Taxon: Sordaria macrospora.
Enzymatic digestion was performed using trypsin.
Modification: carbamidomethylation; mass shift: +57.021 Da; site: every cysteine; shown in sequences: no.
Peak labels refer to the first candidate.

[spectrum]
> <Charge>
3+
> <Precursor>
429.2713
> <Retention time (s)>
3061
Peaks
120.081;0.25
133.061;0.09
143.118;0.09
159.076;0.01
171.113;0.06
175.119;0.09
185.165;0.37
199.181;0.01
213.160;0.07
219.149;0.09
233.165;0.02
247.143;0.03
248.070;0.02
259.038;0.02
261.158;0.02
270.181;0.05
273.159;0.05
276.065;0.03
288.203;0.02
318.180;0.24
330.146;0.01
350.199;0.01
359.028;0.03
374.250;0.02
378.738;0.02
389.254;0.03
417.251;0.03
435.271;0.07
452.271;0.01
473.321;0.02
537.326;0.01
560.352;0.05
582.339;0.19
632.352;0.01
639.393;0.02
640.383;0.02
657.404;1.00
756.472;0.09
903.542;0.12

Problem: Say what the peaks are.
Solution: 175.119 y1 +R, 374.250 y3 +AK, 473.321 y4 +V, 560.352 y5 +S, 657.404 y6 +P, 756.472 y7 +V, 378.738 y7²⁺, 903.542 y8 +F, 452.271 y8²⁺, 537.326 y10²⁺ +GI, 213.160 b2 +VI, 270.181 b3 +G, 639.393 y6-H2O, 640.383 y6-NH3, 185.165 a2, 143.118 internal IG-CO, 171.113 internal IG, 219.149 internal FV-CO, 233.165 internal IF-CO, 247.143 internal FV, 261.158 internal IF, 318.180 internal GIF, 417.251 internal GIFV, 120.081 F immonium

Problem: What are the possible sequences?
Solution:
  VIGIFVPSVAKR	very strong, 99%

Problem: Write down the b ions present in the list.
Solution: b2 and b3.

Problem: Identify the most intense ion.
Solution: Ion: y6. m/z: 657.404. Corresponds to the last 6 residues (PSVAKR), charge 1+.